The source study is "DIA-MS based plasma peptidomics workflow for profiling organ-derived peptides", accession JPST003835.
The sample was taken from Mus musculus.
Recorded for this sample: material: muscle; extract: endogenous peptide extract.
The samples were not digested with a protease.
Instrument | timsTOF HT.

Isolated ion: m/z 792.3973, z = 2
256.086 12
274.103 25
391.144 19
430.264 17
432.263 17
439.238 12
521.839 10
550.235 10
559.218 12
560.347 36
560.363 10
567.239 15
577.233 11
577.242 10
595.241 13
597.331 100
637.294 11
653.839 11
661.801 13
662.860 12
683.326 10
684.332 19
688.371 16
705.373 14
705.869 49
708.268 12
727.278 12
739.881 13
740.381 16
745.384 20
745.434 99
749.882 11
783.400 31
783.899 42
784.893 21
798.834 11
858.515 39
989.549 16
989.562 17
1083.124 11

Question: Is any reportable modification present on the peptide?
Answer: Negative.

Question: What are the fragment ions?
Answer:
* 274.103 = int. SEG
* 391.144 = b4
* 432.263 = y4
* 560.347 = y5
* 577.233 = b6-H2O
* 595.241 = b6
* 597.331 = y11(2+)
* 683.326 = b13(2+)
* 705.373 = y13(2+)
* 708.268 = b7-H2O
* 739.881 = b14(2+)
* 740.381 = y14-NH3(2+)
* 745.434 = y7
* 783.400 = p-H2O(2+)
* 783.899 = p-NH3(2+)
* 858.515 = y8
* 989.562 = y9

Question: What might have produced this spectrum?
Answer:
- SSSEGFMLGQKGRLS (near certain, 99%)

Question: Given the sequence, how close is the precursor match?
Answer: Calculation gives m/z 792.3959, hence an error of +1.7 ppm.

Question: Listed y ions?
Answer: y4, y5, y7, y8, y9, y11 and y13.